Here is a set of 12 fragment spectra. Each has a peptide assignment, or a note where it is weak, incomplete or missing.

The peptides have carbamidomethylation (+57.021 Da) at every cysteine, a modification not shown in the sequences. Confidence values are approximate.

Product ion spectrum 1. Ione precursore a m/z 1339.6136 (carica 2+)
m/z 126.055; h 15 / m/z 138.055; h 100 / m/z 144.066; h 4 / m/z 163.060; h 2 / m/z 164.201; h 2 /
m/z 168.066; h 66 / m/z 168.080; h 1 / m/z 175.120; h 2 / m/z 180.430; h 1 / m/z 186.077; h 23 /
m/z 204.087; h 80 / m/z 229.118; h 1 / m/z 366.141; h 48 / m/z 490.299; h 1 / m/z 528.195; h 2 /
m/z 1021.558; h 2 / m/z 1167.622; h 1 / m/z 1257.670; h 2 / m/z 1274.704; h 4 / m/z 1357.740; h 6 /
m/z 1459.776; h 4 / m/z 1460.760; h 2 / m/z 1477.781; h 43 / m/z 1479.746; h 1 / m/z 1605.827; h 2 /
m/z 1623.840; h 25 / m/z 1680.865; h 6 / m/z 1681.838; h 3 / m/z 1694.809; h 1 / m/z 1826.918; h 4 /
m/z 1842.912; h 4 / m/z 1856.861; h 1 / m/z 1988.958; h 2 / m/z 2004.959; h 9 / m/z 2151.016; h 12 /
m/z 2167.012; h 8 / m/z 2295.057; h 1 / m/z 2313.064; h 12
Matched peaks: 175.120 y1+ +R, 490.299 y4+ +TTL, 229.118 b2+ +EV, 138.055 HexNAc fragment, 144.066 HexNAc fragment, 168.066 HexNAc-2H2O, 186.077 HexNAc-H2O, 204.087 HexNAc, 366.141 HexHexNAc, 528.195 Hex2HexNAc, 1274.704 Y0+, 1477.781 Y1+, 1623.840 Y1+Fuc+, 1680.865 Y2+, 1826.918 Y2+Fuc+, 1842.912 Y3+, 2004.959 Y4+, 2167.012 Y5+
Putative IDs: {"EVIDTN(+1403.51)LTTLR": "good"}
Theoretical neutral mass: 2677.1951 Da; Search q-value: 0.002; Observed mass: 2677.213 Da

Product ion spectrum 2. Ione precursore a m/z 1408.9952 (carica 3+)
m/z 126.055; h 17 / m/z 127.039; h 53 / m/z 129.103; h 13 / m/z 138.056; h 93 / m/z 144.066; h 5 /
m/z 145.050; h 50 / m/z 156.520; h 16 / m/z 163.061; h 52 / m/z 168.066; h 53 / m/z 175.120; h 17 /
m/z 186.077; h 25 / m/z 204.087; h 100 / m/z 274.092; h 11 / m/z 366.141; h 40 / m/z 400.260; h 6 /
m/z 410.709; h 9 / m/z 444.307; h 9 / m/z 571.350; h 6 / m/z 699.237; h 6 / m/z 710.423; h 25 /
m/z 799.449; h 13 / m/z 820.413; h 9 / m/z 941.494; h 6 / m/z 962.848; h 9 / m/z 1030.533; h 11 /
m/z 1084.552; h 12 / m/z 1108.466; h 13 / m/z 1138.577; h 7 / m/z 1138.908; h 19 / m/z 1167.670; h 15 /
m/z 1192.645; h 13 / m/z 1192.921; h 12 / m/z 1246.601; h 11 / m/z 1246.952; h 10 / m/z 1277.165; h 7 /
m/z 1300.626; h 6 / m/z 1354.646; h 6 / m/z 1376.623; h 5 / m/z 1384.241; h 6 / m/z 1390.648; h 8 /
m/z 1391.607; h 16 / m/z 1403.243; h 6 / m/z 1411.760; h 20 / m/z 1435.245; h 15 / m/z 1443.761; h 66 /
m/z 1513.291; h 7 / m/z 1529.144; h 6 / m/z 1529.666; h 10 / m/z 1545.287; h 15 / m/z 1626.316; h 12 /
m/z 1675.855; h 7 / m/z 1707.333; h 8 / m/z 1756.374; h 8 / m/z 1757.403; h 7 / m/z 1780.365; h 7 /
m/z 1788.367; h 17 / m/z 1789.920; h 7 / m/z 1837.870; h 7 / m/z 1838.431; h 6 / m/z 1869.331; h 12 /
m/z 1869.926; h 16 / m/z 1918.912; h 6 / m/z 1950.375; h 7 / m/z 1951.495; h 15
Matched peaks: 175.120 y1+ +R, 444.307 y3+ +RI, 820.413 y6+ +NM(+15.99)D, 410.709 y6++, 571.350 b5+, 941.494 b8+ +NQQ, 1167.670 b10+ +LL, 138.056 HexNAc fragment, 144.066 HexNAc fragment, 168.066 HexNAc-2H2O, 186.077 HexNAc-H2O, 204.087 HexNAc, 366.141 HexHexNAc, 962.848 Y1+++, 1030.533 Y2+++, 1084.552 Y3+++, 1138.577 Y4+++, 1443.761 Y1++, 1545.287 Y2++, 1626.316 Y3++, 1707.333 Y4++, 1788.367 Y5++, 1138.908 Y4+++ M+1
Putative IDs: {"KIESINQQLLPLGNISDNM(+15.99)DRIR carrying about 1541 Da of N-glycan of unsettled composition, taking the precursor as the M+1 isotope peak": "good"}
Observed mass: 4223.964 Da

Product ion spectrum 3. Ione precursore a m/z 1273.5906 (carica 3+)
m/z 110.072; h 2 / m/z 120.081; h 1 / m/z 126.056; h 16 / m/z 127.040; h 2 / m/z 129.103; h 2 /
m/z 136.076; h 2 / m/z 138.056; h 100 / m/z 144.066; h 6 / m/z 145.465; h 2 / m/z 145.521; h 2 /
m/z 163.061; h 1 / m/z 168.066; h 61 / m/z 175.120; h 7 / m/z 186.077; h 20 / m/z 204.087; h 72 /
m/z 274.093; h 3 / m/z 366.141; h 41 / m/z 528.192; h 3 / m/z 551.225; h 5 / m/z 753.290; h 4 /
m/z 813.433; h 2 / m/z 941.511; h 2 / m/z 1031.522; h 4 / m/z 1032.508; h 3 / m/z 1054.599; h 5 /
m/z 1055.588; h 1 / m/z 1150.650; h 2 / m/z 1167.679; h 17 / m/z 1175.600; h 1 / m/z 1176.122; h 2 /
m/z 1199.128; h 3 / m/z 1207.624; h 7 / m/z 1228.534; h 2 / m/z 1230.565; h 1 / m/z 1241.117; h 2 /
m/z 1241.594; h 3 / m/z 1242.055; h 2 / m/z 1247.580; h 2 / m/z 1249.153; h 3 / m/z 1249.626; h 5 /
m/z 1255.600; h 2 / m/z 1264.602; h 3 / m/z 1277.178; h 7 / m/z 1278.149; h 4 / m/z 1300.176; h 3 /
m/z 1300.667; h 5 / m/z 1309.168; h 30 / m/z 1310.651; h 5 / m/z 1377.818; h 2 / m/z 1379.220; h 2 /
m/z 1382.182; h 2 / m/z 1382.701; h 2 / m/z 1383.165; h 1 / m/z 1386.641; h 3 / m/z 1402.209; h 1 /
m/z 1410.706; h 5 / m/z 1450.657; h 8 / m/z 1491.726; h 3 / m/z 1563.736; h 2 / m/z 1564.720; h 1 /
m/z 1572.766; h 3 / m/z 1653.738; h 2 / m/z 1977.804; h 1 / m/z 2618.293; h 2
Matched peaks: 175.120 y1+ +R, 551.225 y4+ +NM(+15.99)D, 753.290 y6+ +SD, 1247.580 y11+, 941.511 b8+, 1054.599 b9+ +L, 1167.679 b10+ +L, 1377.818 b12+ +PL, 1230.565 y11-NH3+, 1150.650 b10-NH3+, 138.056 HexNAc fragment, 144.066 HexNAc fragment, 168.066 HexNAc-2H2O, 186.077 HexNAc-H2O, 204.087 HexNAc, 366.141 HexHexNAc, 528.192 Hex2HexNAc, 1207.624 Y0++, 1309.168 Y1++, 1382.182 Y1+Fuc++, 1410.706 Y2++, 1491.726 Y3++, 1572.766 Y4++
Putative IDs: {"KIESINQQLLPLGNISDNM(+15.99)DR with an N-glycan of about 1404 Da, composition not settled, taking the precursor as the M+1 isotope peak": "good"}
Observed mass: 3817.750 Da

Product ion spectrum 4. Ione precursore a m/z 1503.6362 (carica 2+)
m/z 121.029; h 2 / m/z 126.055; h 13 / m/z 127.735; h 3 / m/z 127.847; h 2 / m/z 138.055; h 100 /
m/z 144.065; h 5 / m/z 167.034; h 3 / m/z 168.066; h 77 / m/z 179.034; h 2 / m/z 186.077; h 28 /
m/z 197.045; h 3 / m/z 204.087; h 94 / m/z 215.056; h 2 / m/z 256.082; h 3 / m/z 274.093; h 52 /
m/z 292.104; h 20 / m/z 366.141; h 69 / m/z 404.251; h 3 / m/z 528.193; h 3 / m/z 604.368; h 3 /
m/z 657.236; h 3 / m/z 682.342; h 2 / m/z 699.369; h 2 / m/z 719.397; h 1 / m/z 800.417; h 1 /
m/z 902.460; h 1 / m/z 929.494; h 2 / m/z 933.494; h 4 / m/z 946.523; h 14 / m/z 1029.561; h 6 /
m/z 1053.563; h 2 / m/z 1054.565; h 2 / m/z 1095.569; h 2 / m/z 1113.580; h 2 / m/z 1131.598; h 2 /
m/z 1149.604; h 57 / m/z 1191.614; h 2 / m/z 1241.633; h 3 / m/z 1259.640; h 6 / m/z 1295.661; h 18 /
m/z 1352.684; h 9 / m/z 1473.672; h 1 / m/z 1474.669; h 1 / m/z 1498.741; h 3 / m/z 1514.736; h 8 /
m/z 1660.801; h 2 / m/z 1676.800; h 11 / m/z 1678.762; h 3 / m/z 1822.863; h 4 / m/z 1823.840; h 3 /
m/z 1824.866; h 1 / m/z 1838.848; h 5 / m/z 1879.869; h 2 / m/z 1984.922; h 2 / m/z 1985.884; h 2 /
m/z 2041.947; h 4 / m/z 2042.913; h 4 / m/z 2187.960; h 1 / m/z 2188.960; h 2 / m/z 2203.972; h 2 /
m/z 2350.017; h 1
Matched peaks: 404.251 y4+, 604.368 y6+ +TV, 719.397 y7+ +D, 699.369 b7+, 800.417 b8+ +T, 682.342 b7-NH3+, 138.055 HexNAc fragment, 144.065 HexNAc fragment, 168.066 HexNAc-2H2O, 186.077 HexNAc-H2O, 204.087 HexNAc, 274.093 NeuAc-H2O, 292.104 NeuAc, 366.141 HexHexNAc, 528.193 Hex2HexNAc, 657.236 HexHexNAcNeuAc, 946.523 Y0+, 1149.604 Y1+, 1295.661 Y1+Fuc+, 1352.684 Y2+, 1498.741 Y2+Fuc+, 1514.736 Y3+, 1676.800 Y4+, 1838.848 Y5+
Putative IDs: {"LN(+2059.73)DTVGVTK": "good"}
Theoretical neutral mass: 3005.2480 Da; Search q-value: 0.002; Observed mass: 3005.258 Da

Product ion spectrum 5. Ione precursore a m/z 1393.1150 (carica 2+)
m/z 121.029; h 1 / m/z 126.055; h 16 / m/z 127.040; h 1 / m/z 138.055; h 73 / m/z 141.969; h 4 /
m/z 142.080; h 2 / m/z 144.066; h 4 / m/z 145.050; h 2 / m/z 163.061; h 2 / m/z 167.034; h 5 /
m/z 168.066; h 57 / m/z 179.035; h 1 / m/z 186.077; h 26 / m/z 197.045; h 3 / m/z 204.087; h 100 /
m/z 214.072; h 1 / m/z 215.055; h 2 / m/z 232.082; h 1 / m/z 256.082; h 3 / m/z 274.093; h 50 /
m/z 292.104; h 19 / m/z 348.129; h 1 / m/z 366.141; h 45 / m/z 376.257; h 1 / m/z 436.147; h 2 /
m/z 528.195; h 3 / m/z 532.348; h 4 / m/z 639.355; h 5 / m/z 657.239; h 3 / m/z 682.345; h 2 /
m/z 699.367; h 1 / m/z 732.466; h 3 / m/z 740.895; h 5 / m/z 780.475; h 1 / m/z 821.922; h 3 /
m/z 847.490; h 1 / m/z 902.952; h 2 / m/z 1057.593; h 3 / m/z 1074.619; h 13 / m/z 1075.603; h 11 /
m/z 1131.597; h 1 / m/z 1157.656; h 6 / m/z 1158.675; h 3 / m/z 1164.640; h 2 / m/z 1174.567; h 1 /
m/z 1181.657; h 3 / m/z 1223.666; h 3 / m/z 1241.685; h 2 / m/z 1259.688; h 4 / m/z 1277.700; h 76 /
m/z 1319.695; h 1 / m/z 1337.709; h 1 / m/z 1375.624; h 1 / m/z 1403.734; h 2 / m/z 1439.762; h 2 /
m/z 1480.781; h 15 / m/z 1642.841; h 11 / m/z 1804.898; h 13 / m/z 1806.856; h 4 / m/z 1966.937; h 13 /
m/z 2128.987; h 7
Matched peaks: 376.257 y3+ +TKK, 532.348 y5+ +GV, 732.466 y7+ +TV, 847.490 y8+ +D, 699.367 b7+, 682.345 b7-NH3+, 138.055 HexNAc fragment, 144.066 HexNAc fragment, 168.066 HexNAc-2H2O, 186.077 HexNAc-H2O, 204.087 HexNAc, 274.093 NeuAc-H2O, 292.104 NeuAc, 366.141 HexHexNAc, 528.195 Hex2HexNAc, 639.355 Y1++, 657.239 HexHexNAcNeuAc, 740.895 Y2++, 821.922 Y3++, 902.952 Y4++, 1074.619 Y0+, 1277.700 Y1+, 1480.781 Y2+, 1642.841 Y3+, 1804.898 Y4+, 1966.937 Y5+
Putative IDs: {"LN(+1710.60)DTVGVTKK": "good"}
Theoretical neutral mass: 2784.2057 Da; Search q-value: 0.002; Observed mass: 2784.215 Da

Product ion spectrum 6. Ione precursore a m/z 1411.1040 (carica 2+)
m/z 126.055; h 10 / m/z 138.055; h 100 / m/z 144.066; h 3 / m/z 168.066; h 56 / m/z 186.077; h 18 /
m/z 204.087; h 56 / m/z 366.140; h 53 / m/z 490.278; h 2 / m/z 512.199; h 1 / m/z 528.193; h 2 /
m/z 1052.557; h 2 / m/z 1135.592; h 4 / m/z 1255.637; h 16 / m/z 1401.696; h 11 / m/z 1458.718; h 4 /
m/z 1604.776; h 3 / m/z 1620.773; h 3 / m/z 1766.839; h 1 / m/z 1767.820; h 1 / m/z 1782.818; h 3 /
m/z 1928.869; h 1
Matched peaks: no ion series assigned
Putative IDs: unassigned
Observed mass: 2820.193 Da

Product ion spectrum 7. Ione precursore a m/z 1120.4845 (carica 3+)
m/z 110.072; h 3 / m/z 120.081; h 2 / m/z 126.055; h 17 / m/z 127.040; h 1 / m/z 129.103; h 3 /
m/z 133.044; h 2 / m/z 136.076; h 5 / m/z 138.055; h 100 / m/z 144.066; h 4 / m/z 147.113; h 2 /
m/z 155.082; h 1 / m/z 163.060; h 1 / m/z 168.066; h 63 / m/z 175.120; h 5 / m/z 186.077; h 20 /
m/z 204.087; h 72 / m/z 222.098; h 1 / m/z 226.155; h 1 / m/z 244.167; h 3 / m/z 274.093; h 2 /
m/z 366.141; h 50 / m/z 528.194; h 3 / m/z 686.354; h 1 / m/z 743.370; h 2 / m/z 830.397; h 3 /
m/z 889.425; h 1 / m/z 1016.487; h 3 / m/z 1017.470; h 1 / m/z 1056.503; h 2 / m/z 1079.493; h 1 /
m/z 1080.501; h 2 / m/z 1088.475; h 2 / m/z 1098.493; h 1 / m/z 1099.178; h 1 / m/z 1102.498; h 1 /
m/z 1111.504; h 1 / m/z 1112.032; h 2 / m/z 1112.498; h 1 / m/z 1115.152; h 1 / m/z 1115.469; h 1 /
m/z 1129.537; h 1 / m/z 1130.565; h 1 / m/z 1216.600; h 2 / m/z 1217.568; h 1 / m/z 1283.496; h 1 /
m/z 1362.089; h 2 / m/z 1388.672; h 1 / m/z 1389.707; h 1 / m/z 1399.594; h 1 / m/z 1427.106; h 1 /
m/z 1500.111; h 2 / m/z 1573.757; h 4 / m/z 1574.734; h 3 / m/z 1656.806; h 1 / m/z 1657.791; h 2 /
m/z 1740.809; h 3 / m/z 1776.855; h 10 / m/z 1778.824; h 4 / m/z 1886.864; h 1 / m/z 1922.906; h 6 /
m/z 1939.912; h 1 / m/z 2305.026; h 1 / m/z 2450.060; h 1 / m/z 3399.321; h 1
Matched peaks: 175.120 y1+ +R, 686.354 y6+, 743.370 y7+ +G, 830.397 y8+ +S, 1016.487 y9+ +W, 1216.600 y11+ +SL, 1388.672 y13+ +TA, 138.055 HexNAc fragment, 144.066 HexNAc fragment, 168.066 HexNAc-2H2O, 186.077 HexNAc-H2O, 204.087 HexNAc, 366.141 HexHexNAc, 528.194 Hex2HexNAc, 1573.757 Y0+, 1776.855 Y1+, 155.082 internal-GP
Putative IDs: {"NATASLWSGPGLEDR with an N-glycan of about 1785 Da, composition not settled, taking the precursor as the M+1 isotope peak": "good"}
Observed mass: 3358.432 Da

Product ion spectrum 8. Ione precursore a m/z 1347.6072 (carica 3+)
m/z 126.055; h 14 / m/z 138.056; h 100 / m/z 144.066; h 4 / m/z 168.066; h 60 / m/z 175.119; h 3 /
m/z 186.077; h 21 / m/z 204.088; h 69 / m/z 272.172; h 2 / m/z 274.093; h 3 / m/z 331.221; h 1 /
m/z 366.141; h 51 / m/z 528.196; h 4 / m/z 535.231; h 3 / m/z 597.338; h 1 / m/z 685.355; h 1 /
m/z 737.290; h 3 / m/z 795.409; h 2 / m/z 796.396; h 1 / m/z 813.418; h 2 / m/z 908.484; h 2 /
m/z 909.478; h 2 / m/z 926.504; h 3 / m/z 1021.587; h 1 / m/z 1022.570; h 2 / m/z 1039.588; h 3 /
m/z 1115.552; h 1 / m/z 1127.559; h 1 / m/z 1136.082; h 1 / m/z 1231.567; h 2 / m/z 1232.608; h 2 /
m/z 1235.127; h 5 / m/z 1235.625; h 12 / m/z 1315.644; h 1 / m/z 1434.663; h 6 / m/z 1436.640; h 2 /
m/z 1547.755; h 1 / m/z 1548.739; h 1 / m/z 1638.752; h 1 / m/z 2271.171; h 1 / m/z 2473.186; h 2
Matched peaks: no ion series assigned
Putative IDs: not identified
Observed mass: 4039.800 Da

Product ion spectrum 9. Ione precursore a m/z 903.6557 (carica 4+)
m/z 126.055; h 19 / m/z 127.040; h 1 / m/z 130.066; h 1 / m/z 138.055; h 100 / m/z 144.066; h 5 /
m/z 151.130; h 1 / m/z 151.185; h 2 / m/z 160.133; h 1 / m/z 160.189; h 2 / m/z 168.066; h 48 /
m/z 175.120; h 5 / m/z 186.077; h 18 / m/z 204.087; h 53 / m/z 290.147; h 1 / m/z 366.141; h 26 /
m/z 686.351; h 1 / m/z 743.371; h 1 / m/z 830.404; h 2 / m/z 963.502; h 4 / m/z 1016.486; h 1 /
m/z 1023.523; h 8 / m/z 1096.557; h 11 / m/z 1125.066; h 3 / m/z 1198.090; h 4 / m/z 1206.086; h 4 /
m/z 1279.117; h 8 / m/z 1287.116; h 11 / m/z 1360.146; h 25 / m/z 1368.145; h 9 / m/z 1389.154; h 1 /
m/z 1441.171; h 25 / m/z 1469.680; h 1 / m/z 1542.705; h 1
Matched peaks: 175.120 y1+ +R, 290.147 y2+ +D, 686.351 y6+, 743.371 y7+ +G, 830.404 y8+ +S, 1016.486 y9+ +W, 138.055 HexNAc fragment, 144.066 HexNAc fragment, 168.066 HexNAc-2H2O, 186.077 HexNAc-H2O, 204.087 HexNAc, 366.141 HexHexNAc, 1023.523 Y1++, 1096.557 Y1+Fuc++, 1125.066 Y2++, 1198.090 Y2+Fuc++, 1206.086 Y3++, 1287.116 Y4++, 1368.145 Y5++
Putative IDs: {"LRN(+1768.64)ATASLWSGPGLEDR": "good"}
Theoretical neutral mass: 3610.5779 Da; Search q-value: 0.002; Observed mass: 3610.594 Da

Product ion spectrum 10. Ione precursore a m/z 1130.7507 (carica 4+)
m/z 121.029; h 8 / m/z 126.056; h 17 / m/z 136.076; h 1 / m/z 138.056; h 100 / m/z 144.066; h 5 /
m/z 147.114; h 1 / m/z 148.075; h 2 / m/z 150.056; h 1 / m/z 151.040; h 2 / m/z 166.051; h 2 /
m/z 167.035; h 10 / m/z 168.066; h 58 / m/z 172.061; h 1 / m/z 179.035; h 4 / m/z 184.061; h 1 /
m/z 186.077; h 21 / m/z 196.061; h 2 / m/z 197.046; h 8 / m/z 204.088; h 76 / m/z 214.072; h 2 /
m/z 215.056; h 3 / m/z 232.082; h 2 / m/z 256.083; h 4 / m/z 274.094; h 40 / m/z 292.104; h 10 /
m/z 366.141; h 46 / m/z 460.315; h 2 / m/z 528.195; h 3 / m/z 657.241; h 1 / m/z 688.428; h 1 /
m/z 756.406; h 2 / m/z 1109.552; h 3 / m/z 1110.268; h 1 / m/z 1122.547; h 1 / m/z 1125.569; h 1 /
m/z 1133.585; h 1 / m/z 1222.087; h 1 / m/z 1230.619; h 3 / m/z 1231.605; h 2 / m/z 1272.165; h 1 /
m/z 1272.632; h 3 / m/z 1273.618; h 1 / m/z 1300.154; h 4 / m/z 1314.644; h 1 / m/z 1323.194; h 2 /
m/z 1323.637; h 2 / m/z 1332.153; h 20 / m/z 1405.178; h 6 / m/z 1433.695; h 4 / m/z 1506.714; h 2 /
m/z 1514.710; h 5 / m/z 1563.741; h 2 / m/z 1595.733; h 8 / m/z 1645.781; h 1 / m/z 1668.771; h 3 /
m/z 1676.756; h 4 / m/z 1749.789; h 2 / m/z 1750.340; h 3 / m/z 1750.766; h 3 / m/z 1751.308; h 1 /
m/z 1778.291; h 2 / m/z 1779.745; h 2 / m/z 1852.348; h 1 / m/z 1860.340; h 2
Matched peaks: no ion series assigned
Putative IDs: no confident match
Observed mass: 4518.974 Da

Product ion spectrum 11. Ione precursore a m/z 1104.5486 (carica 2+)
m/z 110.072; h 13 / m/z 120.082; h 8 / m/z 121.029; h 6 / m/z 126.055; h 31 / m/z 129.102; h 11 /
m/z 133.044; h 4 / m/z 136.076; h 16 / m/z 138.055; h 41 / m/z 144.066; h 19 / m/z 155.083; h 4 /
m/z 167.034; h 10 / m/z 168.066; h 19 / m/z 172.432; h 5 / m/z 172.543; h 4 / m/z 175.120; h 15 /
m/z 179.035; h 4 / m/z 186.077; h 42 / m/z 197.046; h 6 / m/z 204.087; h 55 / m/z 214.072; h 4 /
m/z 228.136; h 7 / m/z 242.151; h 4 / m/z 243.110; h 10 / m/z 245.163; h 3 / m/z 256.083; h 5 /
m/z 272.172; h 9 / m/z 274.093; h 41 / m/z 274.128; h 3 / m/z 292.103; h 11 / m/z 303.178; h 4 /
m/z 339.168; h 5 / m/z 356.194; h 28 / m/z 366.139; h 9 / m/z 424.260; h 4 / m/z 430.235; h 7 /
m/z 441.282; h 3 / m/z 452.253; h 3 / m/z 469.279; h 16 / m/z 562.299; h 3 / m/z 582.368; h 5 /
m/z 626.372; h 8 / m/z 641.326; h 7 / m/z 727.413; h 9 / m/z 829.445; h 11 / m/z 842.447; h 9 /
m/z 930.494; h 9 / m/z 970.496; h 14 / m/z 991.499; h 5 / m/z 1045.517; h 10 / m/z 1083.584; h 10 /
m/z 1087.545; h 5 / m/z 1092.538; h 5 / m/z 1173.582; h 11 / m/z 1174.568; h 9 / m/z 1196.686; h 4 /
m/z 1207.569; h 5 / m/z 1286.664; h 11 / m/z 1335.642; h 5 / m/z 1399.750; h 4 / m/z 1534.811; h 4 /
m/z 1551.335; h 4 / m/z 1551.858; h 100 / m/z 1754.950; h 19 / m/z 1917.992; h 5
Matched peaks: 175.120 y1+ +R, 272.172 y2+ +P, 430.235 y4+ +AS, 626.372 y6+ +PV, 727.413 y7+ +T, 842.447 y8+ +D, 970.496 y9+ +Q, 1083.584 y10+ +L, 1196.686 y11+ +L, 228.136 b2+ +IN, 356.194 b3+ +Q, 469.279 b4+ +L, 582.368 b5+ +L, 339.168 b3-NH3+, 452.253 b4-NH3+, 441.282 a4+, 138.055 HexNAc fragment, 144.066 HexNAc fragment, 168.066 HexNAc-2H2O, 186.077 HexNAc-H2O, 204.087 HexNAc, 274.093 NeuAc-H2O, 292.103 NeuAc, 366.139 HexHexNAc, 1551.858 Y0+, 1754.950 Y1+, 242.151 internal-QL, 243.110 internal-NQ
Putative IDs: {"INQLLQDTPVASPR with O-linked sugar of composition HexNAc1Hex1NeuAc1 (+656.228 Da); the site is not settled": "good"}
Observed mass: 2207.083 Da

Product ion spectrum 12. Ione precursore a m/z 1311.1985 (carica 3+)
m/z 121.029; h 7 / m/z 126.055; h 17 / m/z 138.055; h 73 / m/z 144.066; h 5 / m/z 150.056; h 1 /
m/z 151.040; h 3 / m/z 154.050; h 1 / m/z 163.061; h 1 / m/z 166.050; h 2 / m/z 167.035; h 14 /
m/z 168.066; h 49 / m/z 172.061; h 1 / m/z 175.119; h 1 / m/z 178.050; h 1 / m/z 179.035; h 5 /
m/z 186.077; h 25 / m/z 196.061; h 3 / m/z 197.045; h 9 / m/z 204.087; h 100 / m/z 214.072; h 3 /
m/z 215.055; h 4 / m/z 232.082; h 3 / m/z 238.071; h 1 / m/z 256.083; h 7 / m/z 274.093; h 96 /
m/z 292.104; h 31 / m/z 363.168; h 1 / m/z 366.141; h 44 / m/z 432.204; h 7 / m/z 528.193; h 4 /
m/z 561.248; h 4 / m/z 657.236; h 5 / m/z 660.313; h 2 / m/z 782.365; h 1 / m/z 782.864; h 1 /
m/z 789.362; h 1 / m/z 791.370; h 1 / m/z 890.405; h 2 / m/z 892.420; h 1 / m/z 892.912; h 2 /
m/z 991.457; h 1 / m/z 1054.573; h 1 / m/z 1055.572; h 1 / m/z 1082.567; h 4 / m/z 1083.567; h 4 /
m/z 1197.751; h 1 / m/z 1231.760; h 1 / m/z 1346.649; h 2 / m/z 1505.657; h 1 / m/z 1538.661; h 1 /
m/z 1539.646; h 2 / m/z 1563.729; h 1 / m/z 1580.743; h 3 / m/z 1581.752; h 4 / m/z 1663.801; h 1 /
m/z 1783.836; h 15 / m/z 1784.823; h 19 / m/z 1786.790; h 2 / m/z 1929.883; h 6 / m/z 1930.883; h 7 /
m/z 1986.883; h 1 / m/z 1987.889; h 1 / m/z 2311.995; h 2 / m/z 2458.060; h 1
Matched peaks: 175.119 y1+ +R, 432.204 y3+ +PC, 561.248 y4+ +E, 660.313 y5+ +V, 789.362 y6+ +E, 890.405 y7+ +T, 991.457 y8+ +T, 363.168 b3+ +TFN, 138.055 HexNAc fragment, 144.066 HexNAc fragment, 168.066 HexNAc-2H2O, 186.077 HexNAc-H2O, 204.087 HexNAc, 274.093 NeuAc-H2O, 292.104 NeuAc, 366.141 HexHexNAc, 528.193 Hex2HexNAc, 657.236 HexHexNAcNeuAc, 892.420 Y1++, 1580.743 Y0+, 1783.836 Y1+, 1929.883 Y1+Fuc+, 1986.883 Y2+, 1581.752 Y0+ M+1, 1930.883 Y1+Fuc+ M+1, 1987.889 Y2+ M+1
Putative IDs: {"TFNLN(+2350.83)TTEVEPCR": "good"}
Theoretical neutral mass: 3930.5604 Da; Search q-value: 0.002; Observed mass: 3930.574 Da

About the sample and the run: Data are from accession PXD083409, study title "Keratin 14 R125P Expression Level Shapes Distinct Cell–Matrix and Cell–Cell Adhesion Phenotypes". This one is from Homo sapiens. Peptides were produced with trypsin as the protease. Mass spectrometer: Q Exactive HF.